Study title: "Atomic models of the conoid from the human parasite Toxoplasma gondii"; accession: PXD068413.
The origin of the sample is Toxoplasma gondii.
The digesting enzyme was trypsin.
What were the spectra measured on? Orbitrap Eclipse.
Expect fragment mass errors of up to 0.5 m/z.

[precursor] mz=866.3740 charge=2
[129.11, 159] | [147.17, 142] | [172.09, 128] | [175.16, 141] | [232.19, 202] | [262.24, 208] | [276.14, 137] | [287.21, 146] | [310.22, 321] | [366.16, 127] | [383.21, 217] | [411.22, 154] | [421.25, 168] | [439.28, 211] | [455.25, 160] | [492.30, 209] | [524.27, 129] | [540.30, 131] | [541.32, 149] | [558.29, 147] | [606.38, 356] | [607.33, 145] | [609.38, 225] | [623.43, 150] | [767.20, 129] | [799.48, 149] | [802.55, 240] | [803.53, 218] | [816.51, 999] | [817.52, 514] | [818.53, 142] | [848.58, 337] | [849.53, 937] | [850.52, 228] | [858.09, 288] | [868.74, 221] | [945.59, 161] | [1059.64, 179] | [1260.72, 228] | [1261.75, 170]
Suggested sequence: NGDGGASNNEPLNTDEK, 99%
Formula: C67H106N22O32 | Calculated mass: 1730.7343 Da | Error: -0.5 ppm | Backbone bonds with an ion: 10 of 16 | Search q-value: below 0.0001 | Protein: Mitochondrial carrier superfamily protein (TGME49_242460, A0A125YHX8) | Taxon: Toxoplasma gondii | Residues whose order the peaks leave open: N1-G2, G4-A6, S7-N8, P11-L12, T14-D15
Interpreted peaks:
y1-18	129.11
y1	147.17
b2	172.09
y2	276.14
b3	287.21
b5-18	383.21
b6-17	455.25
y4	492.30
b7-18	541.32
y5	606.38
y5 isotope	607.33
y7-17	799.48
y7	816.51
y7 isotope	817.52
y8	945.59
y9	1059.64
y11	1260.72
y11 isotope	1261.75